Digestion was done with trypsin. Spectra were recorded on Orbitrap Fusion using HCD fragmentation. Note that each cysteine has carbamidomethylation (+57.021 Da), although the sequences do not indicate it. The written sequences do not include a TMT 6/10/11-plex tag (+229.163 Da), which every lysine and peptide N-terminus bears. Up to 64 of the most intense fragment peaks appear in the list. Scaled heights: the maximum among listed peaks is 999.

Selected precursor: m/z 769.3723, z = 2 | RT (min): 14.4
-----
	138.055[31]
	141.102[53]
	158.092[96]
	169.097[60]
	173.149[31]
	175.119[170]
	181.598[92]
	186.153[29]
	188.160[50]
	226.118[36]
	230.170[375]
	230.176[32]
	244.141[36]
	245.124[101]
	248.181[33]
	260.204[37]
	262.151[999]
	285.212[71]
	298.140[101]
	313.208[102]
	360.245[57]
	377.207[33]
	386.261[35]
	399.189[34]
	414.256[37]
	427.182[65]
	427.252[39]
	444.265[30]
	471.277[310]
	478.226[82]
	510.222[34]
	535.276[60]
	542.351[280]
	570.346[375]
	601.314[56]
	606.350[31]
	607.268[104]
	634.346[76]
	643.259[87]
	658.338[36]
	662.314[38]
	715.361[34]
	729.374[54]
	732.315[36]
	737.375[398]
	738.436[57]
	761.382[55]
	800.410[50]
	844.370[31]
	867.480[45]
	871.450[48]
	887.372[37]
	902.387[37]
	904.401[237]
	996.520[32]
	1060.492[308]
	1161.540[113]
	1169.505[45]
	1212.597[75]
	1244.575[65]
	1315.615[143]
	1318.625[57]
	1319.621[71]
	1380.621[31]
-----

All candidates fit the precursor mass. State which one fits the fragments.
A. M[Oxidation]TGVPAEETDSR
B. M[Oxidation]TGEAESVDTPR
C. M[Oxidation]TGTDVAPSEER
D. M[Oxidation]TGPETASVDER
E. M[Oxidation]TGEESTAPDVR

Option A: M[Oxidation]TGVPAEETDSR.

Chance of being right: 0.99
Fragment annotation: 158.092 (y1-NH3) | 175.119 (y1) | 230.170 (whole tag) | 244.141 (y2-H2O) | 245.124 (y2-NH3) | 262.151 (y2) | 298.140 (internal-PAE) | 377.207 (b1) | 414.256 (b2-CH4SO) | 427.182 (internal-PAEE) | 471.277 (b3-CH4SO) | 478.226 (y4) | 535.276 (b3) | 570.346 (b4-CH4SO) | 606.350 (a4) | 607.268 (y5) | 634.346 (b4) | 643.259 (internal-PAEETD) | 737.375 (prec-CH4SO²⁺) | 738.436 (b6-CH4SO) | 867.480 (b7-CH4SO) | 887.372 (y8-NH3) | 904.401 (y8) | 996.520 (b8-CH4SO) | 1060.492 (y10) | 1161.540 (y11) | 1212.597 (b10-CH4SO)